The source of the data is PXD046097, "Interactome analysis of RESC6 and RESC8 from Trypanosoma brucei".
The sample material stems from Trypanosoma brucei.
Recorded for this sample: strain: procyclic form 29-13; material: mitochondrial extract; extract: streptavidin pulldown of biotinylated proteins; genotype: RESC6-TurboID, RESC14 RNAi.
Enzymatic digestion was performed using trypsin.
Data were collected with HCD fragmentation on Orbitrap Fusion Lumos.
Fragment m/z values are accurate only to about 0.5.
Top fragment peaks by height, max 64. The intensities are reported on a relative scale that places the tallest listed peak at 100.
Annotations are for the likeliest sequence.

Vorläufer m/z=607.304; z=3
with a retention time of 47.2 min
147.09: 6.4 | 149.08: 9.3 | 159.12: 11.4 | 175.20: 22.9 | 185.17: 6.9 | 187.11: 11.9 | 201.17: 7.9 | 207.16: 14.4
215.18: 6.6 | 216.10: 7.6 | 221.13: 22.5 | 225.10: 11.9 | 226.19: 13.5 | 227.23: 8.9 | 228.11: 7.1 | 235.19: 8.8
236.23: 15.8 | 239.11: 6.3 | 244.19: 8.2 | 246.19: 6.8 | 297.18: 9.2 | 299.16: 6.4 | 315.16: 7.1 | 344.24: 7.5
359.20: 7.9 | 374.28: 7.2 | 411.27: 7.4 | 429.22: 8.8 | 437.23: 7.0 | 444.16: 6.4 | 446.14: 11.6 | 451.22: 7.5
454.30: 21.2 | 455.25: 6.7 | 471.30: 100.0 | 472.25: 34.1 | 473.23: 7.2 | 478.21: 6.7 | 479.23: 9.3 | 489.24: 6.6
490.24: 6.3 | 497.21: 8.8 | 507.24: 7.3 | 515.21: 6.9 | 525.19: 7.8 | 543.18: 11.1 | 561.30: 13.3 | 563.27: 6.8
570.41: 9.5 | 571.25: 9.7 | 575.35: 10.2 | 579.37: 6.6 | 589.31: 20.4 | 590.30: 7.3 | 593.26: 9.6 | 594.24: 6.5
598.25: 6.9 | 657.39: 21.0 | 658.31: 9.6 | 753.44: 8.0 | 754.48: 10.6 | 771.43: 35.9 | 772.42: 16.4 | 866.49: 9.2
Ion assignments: y1 175.20, y2 246.19, y3 374.28, y4 471.30, y4²⁺ 236.23, y5 570.41, y6 657.39, y7 771.43, b2 235.19, b4 478.21, b5 593.26, y4-NH3 454.30, y7-H2O 753.44, y8-H2O 866.49, a2 207.16, y4-NH3+i 455.25, y4+i 472.25, y6+i 658.31, y7+i 772.42
Call: FSQDDIETLNSVPQAR (0.99)
Formula: C77H122N22O29 | Theoretical neutral mass: 1818.8748 Da | Explained intensity: 47% | Species: Trypanosoma brucei | Precursor neutral mass: 1818.890 Da